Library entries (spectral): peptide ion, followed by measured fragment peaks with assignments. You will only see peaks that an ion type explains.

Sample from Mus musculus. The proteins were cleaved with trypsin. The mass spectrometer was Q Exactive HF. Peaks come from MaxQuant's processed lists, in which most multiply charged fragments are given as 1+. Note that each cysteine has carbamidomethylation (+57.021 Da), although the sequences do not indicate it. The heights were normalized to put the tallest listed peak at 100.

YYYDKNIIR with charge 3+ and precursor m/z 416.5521
136.076 35 Imm-Y
158.093 11 y1-NH3
175.120 77 y1
288.204 39 y2
401.288 17 y3
515.332 17 y4
705.327 11 a5
733.322 45 b5
1247.646 100 precursor
Confidence: confident, 99%

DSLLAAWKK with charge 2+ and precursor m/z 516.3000
129.103 100 y1-H2O
130.087 20 y1-NH3
147.113 36 y1
159.092 16 Imm-W
175.072 18 a2
203.067 18 b2
275.209 13 y2
298.141 48 b3-H2O
316.151 13 b3
532.326 22 y4
603.364 59 y5
716.448 54 y6
1031.595 12 precursor
Confidence: confident, 99%